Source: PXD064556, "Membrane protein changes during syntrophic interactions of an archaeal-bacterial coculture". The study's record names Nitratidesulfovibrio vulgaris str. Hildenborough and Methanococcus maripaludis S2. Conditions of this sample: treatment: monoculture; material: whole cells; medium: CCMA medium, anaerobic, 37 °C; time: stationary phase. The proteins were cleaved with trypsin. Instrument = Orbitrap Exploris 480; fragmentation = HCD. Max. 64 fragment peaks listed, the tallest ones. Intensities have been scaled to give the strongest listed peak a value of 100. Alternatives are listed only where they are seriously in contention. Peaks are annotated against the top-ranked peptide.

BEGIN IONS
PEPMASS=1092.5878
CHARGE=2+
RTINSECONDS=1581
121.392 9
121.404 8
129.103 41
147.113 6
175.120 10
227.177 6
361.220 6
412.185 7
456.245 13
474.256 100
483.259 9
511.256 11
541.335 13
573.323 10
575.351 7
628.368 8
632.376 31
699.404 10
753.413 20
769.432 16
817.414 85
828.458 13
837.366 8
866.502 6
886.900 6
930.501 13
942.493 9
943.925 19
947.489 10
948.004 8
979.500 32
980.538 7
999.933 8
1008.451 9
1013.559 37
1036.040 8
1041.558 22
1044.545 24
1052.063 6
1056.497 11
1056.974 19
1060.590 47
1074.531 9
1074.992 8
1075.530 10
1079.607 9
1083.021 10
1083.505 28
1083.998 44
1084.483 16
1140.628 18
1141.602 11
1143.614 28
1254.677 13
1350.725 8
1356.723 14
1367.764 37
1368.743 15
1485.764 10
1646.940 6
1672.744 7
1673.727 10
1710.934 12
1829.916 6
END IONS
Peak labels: 147.113 -> y1, 474.256 -> y4, 573.323 -> y5, 817.414 -> y7, 930.501 -> y8, 1044.545 -> y9, 1143.614 -> y10, 1356.723 -> y12, 1485.764 -> y13, 1829.916 -> y17, 979.500 -> y18++, 1036.040 -> y19++, 227.177 -> b2, 541.335 -> b5, 628.368 -> b6, 699.404 -> b7, 828.458 -> b8, 942.493 -> b9, 1041.558 -> b10, 1140.628 -> b11, 1254.677 -> b12, 1367.764 -> b13, 1710.934 -> b16, 129.103 -> y1-H2O, 456.245 -> y4-H2O, 753.413 -> y7-CH4SO, 866.502 -> y8-CH4SO, 980.538 -> y9-CH4SO, 1079.607 -> y10-CH4SO, 1350.725 -> b13-NH3, 1013.559 -> a10, 1060.590 -> p-CH4SO++
Potential peptides:
1) ILKGESAENVVNLPM(ox)VPTEK 99%
Molecular formula: C95H162N24O32S | Precursor mass error: +4.7 ppm | Intensity explained: 64% | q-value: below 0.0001 | Protein: D-3-phosphoglycerate dehydrogenase (serA, Q6LWW6) | Protein's organism: Methanococcus maripaludis | Order not shown by the fragments: G4-E5, P14-M15, P17-E19